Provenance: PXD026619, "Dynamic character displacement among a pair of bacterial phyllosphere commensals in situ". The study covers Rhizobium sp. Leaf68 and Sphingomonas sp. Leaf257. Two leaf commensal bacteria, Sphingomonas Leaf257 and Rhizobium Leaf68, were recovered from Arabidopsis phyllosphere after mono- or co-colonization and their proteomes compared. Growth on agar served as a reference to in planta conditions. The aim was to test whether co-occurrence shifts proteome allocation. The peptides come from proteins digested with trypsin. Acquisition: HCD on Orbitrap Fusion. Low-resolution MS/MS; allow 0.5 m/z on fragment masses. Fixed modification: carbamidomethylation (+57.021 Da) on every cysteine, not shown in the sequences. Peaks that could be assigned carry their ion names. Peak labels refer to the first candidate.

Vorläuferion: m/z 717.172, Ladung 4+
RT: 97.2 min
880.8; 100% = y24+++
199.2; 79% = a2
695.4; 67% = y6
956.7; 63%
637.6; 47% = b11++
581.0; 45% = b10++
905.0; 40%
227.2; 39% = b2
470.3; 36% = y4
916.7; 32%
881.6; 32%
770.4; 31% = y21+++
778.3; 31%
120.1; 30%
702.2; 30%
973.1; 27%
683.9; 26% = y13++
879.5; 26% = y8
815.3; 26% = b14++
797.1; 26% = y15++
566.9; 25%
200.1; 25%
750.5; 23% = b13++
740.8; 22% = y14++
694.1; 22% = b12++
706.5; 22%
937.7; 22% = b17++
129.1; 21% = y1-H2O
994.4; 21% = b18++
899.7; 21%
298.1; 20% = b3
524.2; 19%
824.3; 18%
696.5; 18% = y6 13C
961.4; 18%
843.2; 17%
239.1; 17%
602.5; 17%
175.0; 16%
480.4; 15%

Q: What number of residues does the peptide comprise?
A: Length: 26 residues.

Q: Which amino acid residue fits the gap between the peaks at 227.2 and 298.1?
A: The interval measures 70.9 and matches alanine (A), residue mass 71.0.

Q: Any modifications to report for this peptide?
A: No modifications to list.

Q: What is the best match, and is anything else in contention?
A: LLAMEPRPDHILIETSGLALPKPLLK - almost certain

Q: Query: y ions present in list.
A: y4, y6, y8, y13, y14, y15, y21 and y24.

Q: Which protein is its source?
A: Cobalamin biosynthesis protein CobW (NS319_14995, A0A147HTQ4, Sphingomonas sanguinis), residues 89 to 114 (not unique: other genes encoding it, 3).